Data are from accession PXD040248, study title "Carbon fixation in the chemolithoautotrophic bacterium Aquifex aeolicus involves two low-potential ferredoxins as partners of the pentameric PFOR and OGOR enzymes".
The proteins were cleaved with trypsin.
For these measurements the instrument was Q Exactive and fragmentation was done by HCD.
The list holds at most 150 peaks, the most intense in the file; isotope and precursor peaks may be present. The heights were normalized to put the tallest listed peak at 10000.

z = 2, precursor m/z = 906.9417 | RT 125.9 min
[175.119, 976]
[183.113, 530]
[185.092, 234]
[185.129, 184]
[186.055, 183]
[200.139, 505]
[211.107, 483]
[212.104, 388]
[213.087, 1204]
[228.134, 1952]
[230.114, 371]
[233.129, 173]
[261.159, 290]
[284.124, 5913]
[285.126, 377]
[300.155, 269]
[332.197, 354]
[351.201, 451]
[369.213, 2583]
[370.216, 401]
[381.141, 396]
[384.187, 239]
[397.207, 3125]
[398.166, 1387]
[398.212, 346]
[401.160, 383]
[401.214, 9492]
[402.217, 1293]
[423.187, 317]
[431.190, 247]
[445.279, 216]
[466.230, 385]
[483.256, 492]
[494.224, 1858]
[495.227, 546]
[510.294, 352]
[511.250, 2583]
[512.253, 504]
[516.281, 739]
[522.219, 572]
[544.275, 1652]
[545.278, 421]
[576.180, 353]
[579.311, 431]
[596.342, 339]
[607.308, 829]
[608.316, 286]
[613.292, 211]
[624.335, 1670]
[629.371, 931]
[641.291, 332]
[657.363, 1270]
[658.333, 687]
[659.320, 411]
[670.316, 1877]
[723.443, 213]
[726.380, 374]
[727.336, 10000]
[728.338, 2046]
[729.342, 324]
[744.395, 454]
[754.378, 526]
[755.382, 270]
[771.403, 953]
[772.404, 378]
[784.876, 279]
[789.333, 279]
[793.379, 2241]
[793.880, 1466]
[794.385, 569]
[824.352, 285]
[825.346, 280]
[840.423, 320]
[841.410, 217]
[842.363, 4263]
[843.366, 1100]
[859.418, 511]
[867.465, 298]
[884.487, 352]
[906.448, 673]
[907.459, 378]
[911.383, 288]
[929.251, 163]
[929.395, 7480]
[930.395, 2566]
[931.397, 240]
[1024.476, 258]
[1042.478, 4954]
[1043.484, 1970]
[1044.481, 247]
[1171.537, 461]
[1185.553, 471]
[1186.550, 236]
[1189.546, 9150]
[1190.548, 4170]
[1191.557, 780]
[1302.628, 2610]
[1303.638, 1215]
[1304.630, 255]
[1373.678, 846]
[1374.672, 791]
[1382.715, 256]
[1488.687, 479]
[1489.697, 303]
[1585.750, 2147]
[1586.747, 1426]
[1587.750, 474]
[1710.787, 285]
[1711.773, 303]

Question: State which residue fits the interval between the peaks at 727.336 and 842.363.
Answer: The distance between the peaks is 115.027, which fits the residue mass of asparagine (N) with deamidation, 115.027.

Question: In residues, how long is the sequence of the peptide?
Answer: Length: 17 residues.

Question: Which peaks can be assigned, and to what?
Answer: y7 at 727.336, y3 at 401.214, y11 at 1189.546, y9 at 929.395, int. PDA at 284.124, y10 at 1042.478, y8 at 842.363, y11+i at 1190.548, int. PDAI at 397.207, y12 at 1302.628, b5 at 511.250, y9+i at 930.395, y15^2 at 793.379, y15 at 1585.750, y7+i at 728.338, y10+i at 1043.484, b2 at 228.134, y6 at 670.316, b5-NH3 at 494.224, b6 at 624.335, int. PDAIF at 544.275, y15^2+i at 793.880, y15+i at 1586.747, int. NPDA at 398.166, y3+i at 402.217, int. PDAIFL at 657.363, y12+i at 1303.638, int. PD at 213.087, y8+i at 843.366, y1 at 175.119, b7 at 771.403, y13 at 1373.678, b6-NH3 at 607.308, y13+i at 1374.672, y11+2i at 1191.557, y15^2+2i at 794.385, b5-NH3+i at 495.227, b7-NH3 at 754.378, a2 at 200.139, b5+i at 512.253, a5 at 483.256, b2-NH3 at 211.107, y14 at 1488.687, y15+2i at 1587.750, y11-H2O at 1171.537, int. PDAIF+i at 545.278, int. NP at 212.104, b7+i at 772.404, int. PDA+i at 285.126, int. AIF at 332.197, b8 at 884.487, int. PDAI+i at 398.212, a6 at 596.342, y7+2i at 729.342, b4-NH3 at 423.187, y14+i at 1489.697, b8-NH3 at 867.465, int. IF at 261.159, y9-H2O at 911.383, b6-NH3+i at 608.316, y8-H2O at 824.352, b7-NH3+i at 755.382, int. DAI at 300.155, y10-H2O at 1024.476, y12+2i at 1304.630, y10+2i at 1044.481, y9+2i at 931.397, y3-NH3 at 384.187, int. PD-CO at 185.092, int. AIFL at 445.279, int. AI at 185.129

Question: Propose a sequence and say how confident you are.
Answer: INPDAIFLSN(+0.98)GPGDPER
Chance of being right: 99%

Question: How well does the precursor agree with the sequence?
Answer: Compared with the calculated m/z (906.9418), the error amounts to -0.1 ppm.

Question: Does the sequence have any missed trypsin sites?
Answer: Missed cleavages: none.

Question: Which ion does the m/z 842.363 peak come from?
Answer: At m/z 842.363 the ion is y8, which denotes the last 8 residues (NGPGDPER), charge 1+.

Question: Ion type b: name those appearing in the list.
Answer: b2, b5, b6, b7 and b8.